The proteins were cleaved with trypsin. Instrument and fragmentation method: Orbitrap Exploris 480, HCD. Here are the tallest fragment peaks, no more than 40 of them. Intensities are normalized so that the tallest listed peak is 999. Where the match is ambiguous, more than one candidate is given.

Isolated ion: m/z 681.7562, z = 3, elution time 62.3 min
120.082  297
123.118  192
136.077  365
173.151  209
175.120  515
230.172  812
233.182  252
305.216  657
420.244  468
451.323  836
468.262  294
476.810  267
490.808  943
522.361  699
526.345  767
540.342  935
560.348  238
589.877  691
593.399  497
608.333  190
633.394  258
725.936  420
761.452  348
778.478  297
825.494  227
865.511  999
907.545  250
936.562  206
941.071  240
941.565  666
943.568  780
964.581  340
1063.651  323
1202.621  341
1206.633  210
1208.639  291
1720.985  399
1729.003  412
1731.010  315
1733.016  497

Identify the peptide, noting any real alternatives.
1. (tmtpro)-DK(tmtpro)QVVSGQAAK(tmtpro) | firm

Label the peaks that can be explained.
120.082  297 [?]
123.118  192 [?]
136.077  365 [?]
173.151  209 [?]
175.120  515 [?]
230.172  812 [?]
233.182  252 [?]
305.216  657 [cleaved tag]
420.244  468 [b1]
451.323  836 [y1]
468.262  294 [?]
476.810  267 [?]
490.808  943 [b3(2+)]
522.361  699 [y2]
526.345  767 [?]
540.342  935 [b4(2+)]
560.348  238 [?]
589.877  691 [b5(2+)]
593.399  497 [y3]
608.333  190 [?]
633.394  258 [b6(2+)]
725.936  420 [b8(2+)]
761.452  348 [b9(2+)]
778.478  297 [y5]
825.494  227 [?]
865.511  999 [y6]
907.545  250 [?]
936.562  206 [?]
941.071  240 [?]
941.565  666 [?]
943.568  780 [?]
964.581  340 [y7]
1063.651  323 [y8]
1202.621  341 [?]
1206.633  210 [?]
1208.639  291 [?]
1720.985  399 [?]
1729.003  412 [?]
1731.010  315 [?]
1733.016  497 [?]

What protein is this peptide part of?
Microtubule-associated protein 6 (Map6, Q7TSJ2), residues 528 to 538.